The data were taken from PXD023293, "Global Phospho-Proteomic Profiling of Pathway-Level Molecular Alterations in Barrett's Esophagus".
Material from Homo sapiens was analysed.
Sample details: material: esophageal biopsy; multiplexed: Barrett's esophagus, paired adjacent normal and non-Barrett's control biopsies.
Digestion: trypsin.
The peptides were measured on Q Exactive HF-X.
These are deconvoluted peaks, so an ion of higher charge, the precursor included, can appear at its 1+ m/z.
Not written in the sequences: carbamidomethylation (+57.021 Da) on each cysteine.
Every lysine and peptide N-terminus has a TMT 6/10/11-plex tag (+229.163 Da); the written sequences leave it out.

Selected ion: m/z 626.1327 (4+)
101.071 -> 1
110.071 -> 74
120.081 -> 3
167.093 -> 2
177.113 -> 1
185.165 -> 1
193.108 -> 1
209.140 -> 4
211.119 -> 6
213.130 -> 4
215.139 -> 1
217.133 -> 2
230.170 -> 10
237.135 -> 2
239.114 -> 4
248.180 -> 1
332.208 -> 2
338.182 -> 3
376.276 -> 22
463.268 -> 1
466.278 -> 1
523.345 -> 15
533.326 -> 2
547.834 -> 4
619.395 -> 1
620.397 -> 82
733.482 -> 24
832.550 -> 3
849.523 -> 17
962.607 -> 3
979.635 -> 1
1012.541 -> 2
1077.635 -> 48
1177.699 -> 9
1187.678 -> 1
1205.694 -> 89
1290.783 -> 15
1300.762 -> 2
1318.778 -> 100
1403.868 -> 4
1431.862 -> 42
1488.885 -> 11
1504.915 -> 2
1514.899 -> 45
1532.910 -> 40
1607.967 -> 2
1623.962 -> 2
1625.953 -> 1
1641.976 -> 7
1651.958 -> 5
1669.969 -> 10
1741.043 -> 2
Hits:
1. KFDLDQLITHVLPFK (0.99)
Modifications: only the fixed ones
Calculated monoisotopic mass: 2500.5026 Da
Precursor error: -0.4 ppm
Share of listed intensity explained: 94%
Bond coverage: 12 of 14
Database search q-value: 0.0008
Organism: Homo sapiens
Measured neutral mass: 2500.502 Da
Residues the ladder does not order: K1-D3
Matched peaks:
y1 376.276
y2 523.345
y3 620.397
y4 733.482
y5 832.550
b3 849.523
b4 962.607
b5 1077.635
b6 1205.694
b7 1318.778
b8 1431.862
b9 1532.910
b10 1669.969
b6-H2O 1187.678
b7-H2O 1300.762
b9-H2O 1514.899
b10-H2O 1651.958
a6 1177.699
a7 1290.783
a8 1403.868
a9 1504.915
a10 1641.976
HV-CO internal 209.140
TH-CO internal 211.119
IT internal 215.139
HV internal 237.135
TH internal 239.114
THV internal 338.182
imm Q 101.071
imm H 110.071
imm F 120.081
whole tag 230.170